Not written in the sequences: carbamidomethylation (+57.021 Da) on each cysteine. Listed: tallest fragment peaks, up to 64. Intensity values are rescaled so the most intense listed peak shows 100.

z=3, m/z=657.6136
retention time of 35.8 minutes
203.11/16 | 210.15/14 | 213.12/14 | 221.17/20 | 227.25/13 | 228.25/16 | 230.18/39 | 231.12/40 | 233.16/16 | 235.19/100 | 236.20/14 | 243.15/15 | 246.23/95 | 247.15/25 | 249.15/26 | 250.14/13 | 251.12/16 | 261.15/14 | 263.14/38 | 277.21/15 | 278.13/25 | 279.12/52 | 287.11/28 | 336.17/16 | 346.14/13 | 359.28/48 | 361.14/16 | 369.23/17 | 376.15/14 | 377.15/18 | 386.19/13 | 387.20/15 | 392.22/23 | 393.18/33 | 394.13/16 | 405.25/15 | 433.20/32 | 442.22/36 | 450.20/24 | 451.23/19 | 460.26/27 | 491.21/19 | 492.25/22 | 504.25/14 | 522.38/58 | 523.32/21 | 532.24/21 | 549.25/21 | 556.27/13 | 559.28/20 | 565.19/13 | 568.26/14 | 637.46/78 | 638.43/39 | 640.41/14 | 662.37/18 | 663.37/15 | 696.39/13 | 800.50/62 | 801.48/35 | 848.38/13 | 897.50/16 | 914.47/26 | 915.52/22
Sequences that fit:
- VYNDGYDDDNYDYIVK [99%]
Elemental formula: C88H119N19O33
Explained intensity: 43%
Bond coverage: 10 of 15
Order not fixed by the main ion series: V1-Y2, Y6-D9, V15-K16
Annotated peaks: 246.23: y2; 359.28: y3; 522.38: y4; 637.46: y5; 800.50: y6; 914.47: y7; 263.14: b2; 377.15: b3; 492.25: b4; 549.25: b5; 228.25: y2-18; 897.50: y7-17; 532.24: b5-17; 235.19: a2; 523.32: y4 M+1; 638.43: y5 M+1; 801.48: y6 M+1

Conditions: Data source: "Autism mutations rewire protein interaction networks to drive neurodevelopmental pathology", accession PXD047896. The sample derives from Homo sapiens. Experimental condition: method: Orbitrap Fusion Lumos, label-free. Enzyme used for proteolysis: trypsin. Fragmentation method: HCD. Fragment masses are of low resolution, good to about 0.5 m/z.